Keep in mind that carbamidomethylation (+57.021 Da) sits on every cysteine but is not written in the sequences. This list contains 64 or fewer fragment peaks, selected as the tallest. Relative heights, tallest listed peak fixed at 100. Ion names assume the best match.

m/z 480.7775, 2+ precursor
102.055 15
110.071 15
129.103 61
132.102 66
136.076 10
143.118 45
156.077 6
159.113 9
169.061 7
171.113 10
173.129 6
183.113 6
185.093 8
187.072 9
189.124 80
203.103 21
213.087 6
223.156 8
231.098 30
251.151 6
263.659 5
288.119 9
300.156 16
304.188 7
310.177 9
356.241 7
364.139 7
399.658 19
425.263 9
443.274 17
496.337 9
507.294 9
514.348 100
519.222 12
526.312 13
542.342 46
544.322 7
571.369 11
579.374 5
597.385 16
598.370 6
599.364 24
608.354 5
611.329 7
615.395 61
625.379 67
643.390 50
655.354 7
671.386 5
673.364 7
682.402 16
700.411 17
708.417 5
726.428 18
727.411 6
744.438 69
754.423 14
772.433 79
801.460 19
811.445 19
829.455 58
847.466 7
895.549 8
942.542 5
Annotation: 102.055 imm E; 132.102 y1+; 171.113 y2-H2O+; 189.124 y2+; 288.119 int. TEG; 300.156 y3-H2O+; 356.241 b3+; 425.263 b4-H2O+; 443.274 b4+; 514.348 a5+; 542.342 b5+; 615.395 a6+; 625.379 b6-H2O+; 643.390 b6+; 744.438 a7+; 754.423 b7-H2O+; 772.433 b7+; 801.460 a8+; 811.445 b8-H2O+; 829.455 b8+
Possible sequences:
* RKASVTEGL, 99%
Modifications: none | Calculated mass: 959.5400 Da | Mass error: +0.5 ppm | Backbone bonds with an ion: 6 of 8 | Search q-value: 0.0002 | Observed mass: 959.540 Da | Cleavage: one end was not made by the enzyme

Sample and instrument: The biological source of the sample is Caenorhabditis elegans. Sample details: strain: syp-4::ha(ie29); gfp::cosa-1(meIs8); genotype: HA-tagged SYP-4, GFP-tagged COSA-1; material: meiotic nuclei from germline; time: young adult (48 hours after L1); medium: peptone-enriched nematode growth medium with E. coli OP50; treatment: bait: anti-HA antibody (SYP-4::HA); extract: anti-HA immunoprecipitation, in-gel digestion. Digestion was done with chymotrypsin.